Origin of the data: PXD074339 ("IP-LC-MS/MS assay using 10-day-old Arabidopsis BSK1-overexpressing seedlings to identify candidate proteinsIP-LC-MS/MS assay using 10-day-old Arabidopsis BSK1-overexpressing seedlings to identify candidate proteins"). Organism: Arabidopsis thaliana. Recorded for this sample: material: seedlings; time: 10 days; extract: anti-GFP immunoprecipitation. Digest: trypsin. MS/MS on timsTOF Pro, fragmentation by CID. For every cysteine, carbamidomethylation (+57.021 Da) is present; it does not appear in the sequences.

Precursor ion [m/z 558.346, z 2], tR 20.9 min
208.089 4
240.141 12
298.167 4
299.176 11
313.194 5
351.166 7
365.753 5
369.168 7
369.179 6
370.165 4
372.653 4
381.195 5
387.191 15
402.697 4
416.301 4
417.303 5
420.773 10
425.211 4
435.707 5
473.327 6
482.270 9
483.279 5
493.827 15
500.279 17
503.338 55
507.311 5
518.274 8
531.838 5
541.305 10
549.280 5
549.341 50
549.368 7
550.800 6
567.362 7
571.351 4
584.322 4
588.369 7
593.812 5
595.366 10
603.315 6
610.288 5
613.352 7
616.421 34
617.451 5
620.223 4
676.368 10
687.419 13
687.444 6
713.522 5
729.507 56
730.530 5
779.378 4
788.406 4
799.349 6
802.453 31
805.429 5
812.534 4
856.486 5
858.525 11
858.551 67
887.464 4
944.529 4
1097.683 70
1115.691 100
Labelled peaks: 1115.69 prec; 858.55 y7; 729.51 y6; 503.34 y4; 549.34 prec-H2O²⁺; 616.42 y5; 500.28 b4; 493.83 y8²⁺; 387.19 b3; 420.77 y7-H2O²⁺; 482.27 b4-H2O; 369.18 b3-H2O; 416.30 y3; 370.17 b3-NH3
Peptide: EKELISLKR (confident)
Modifications: none | Chemical formula: C49H90N14O15 | Monoisotopic mass: 1114.6710 Da | Bonds covered: 6 of 8 | Source protein: Large ribosomal subunit protein uL30y (RPL7B, P60040) | Protein positions: 59-67 | Order not fixed by the main ion series: L7-R9